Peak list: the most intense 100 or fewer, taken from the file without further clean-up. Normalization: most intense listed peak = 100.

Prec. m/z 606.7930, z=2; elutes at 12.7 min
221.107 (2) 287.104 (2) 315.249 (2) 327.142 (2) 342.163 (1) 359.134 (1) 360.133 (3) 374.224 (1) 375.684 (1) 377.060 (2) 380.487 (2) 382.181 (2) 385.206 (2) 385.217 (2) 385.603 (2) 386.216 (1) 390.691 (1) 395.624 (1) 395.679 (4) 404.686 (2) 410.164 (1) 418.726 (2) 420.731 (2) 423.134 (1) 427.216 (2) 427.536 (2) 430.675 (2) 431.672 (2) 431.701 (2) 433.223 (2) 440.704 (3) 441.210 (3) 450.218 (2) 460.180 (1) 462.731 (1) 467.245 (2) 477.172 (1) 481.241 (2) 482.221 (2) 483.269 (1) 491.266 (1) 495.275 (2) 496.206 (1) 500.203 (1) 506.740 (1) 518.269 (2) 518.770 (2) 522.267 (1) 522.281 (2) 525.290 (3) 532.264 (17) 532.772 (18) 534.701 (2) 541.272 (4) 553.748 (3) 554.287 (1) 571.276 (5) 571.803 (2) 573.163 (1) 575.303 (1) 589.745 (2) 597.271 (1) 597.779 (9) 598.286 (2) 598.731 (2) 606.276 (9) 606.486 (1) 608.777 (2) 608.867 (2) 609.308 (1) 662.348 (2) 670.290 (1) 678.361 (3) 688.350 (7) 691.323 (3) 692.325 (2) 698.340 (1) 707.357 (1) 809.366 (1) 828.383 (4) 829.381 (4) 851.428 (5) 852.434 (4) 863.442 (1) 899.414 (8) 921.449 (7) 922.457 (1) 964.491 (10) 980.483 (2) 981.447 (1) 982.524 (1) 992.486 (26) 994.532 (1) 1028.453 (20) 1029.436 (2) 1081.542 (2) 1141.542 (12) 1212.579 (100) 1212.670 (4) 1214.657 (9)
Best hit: ALEAHRGEGAAM
Posterior probability: 99%
Modified residues: none; Theoretical neutral mass: 1211.5717 Da; Precursor error: -0.2 ppm; Explained intensity: 56%; Bond coverage: 9 of 11; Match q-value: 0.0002; From protein: Cbb3-type cytochrome c oxidase subunit (ccoP, A0A0H3C806); Protein's organism: Caulobacter vibrioides; Measured neutral mass: 1211.571 Da; Stretches of unproven order: G7-G9
Fragment assignments: 691.323 [y7], 828.383 [y8], 899.414 [y9], 450.218 [y9²⁺], 1028.453 [y10], 1141.542 [y11], 571.276 [y11²⁺], 385.206 [b4], 522.267 [b5], 678.361 [b6], 921.449 [b9], 992.486 [b10], 532.264 [b11²⁺], 460.180 [y5-H2O], 441.210 [y9-H2O²⁺], 964.491 [a10], 597.779 [parent-H2O²⁺], 1212.579 [parent], 598.286 [parent-H2O²⁺+i], 692.325 [y7+i], 922.457 [b9+i]

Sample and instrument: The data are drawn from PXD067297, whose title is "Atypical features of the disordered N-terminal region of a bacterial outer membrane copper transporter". Derived from Caulobacter vibrioides NA1000. Experimental condition: strain: NA1000; medium: PYE. Digestion was done with trypsin. MS instrument: timsTOF Pro.